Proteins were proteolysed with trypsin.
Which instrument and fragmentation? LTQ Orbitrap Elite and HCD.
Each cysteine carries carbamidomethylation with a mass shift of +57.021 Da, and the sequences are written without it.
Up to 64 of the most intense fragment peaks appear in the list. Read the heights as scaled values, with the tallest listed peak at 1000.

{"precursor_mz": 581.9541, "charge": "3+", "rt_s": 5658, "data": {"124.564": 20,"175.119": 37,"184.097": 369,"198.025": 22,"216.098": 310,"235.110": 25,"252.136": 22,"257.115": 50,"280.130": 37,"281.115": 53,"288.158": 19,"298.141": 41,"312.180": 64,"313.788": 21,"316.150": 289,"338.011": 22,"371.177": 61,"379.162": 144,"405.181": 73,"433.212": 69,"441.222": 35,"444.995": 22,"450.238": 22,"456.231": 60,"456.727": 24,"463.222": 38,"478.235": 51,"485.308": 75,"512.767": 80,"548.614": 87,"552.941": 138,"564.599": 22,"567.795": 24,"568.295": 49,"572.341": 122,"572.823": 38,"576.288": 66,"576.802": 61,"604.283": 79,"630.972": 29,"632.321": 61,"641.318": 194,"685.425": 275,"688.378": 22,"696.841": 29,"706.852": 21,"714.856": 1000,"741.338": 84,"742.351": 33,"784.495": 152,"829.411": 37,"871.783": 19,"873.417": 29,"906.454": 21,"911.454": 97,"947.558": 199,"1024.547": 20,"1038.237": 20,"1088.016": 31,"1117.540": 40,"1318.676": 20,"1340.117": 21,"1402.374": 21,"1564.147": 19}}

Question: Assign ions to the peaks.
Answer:
| m/z | ion |
|---|---|
| 175.119 | y1 +R |
| 312.180 | y2 +H |
| 441.222 | y3 +E |
| 604.283 | y4 +Y |
| 741.338 | y5 +H |
| 371.177 | y5++ |
| 911.454 | y7 +GI |
| 456.231 | y7++ |
| 1024.547 | y8 +L |
| 512.767 | y8++ |
| 576.802 | y9++ +Q |
| 641.318 | y10++ +E |
| 714.856 | y11++ +F |
| 552.941 | y12+++ +K(succ) |
| 316.150 | b2 +SK(succ) |
| 463.222 | b3 +F |
| 567.795 | y9-H2O++ |
| 568.295 | y9-NH3++ |
| 632.321 | y10-H2O++ |
| 298.141 | b2-H2O |
| 288.158 | a2 |
| 576.288 | precursor-NH3+++ |
| 405.181 | FEQ internal |

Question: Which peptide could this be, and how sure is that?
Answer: SK(succ)FEQLGIHYEHR
Confidence in the match: 0.99